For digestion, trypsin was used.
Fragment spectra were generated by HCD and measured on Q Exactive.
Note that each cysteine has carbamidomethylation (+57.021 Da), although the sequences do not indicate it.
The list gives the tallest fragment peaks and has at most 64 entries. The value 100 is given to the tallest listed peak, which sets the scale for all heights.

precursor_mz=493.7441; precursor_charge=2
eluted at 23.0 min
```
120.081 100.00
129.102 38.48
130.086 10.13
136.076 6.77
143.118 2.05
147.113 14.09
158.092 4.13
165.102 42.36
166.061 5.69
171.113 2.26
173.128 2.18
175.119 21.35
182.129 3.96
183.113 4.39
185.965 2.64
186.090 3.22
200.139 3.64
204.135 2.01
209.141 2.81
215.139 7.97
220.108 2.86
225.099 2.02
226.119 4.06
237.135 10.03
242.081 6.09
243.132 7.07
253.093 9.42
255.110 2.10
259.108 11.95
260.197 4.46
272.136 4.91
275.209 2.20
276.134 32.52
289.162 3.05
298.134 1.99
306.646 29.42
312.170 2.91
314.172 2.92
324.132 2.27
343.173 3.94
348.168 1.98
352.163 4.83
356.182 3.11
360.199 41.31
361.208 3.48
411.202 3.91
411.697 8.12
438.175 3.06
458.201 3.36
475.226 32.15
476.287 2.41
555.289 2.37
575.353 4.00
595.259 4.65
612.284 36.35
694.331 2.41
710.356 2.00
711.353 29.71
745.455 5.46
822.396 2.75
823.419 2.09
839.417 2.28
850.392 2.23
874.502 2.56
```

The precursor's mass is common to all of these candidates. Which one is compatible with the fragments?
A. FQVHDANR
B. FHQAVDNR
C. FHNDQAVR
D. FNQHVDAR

Best fit: A
Count of matched b and y ions: 10 for A, 3 for B, 2 for C and 2 for D.

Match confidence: near certain, 99%
Annotation: imm. F 120.081 | y1-NH3 158.092 | y1 175.119 | int(VH-CO) 209.141 | int(HD-CO) 225.099 | int(VH) 237.135 | int(HD) 253.093 | b2-NH3 259.108 | y2-NH3 272.136 | b2 276.134 | y2 289.162 | y5-NH3++ 298.134 | y5++ 306.646 | int(HDA) 324.132 | y3-NH3 343.173 | int(VHD) 352.163 | y6++ 356.182 | y3 360.199 | y7-H2O++ 411.202 | y7-NH3++ 411.697 | int(HDAN) 438.175 | y4-NH3 458.201 | y4 475.226 | y5-NH3 595.259 | y5 612.284 | y6-NH3 694.331 | y6 711.353 | y7 839.417
Probably co-isolated: IEAVVSNKK/2 at m/z 494.30, with y1 147.113 | b2 243.132 | y2 275.209 | b3 314.172 | y5 575.353 | y7 745.455 | y8 874.502